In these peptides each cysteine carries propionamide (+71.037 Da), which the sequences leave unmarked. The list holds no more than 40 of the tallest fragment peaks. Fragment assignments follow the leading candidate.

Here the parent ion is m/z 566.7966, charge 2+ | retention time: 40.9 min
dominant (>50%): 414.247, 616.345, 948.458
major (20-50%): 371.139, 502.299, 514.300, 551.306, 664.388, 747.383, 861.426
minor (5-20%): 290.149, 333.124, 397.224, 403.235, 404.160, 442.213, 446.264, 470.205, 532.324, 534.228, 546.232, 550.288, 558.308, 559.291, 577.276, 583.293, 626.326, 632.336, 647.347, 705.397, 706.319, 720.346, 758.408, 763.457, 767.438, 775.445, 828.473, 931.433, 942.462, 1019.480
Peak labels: 290.15 [y2], 333.12 [internal SNM], 403.24 [y3], 502.30 [y4], 616.35 [y5], 747.38 [y6], 861.43 [y7], 931.43 [y8-NH3], 948.46 [y8]
Hits:
1. ALSNMNVIDR (prob. 99%)
Mods: none | Chemical formula: C46H81N15O16S | Calculated monoisotopic mass: 1131.5706 Da | Mass error: +7.1 ppm | Share of listed intensity explained: 39% | Bonds covered: 7 of 9 | Neutral mass: 1131.579 Da | Specificity: one end was not made by the enzyme

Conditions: The sample analysed here came from Homo sapiens. Sample conditions: material: cerebral cortex; clinical group: Alzheimer disease; extract: sarkosyl-insoluble fraction. Enzyme: trypsin. Acquired on timsTOF Pro.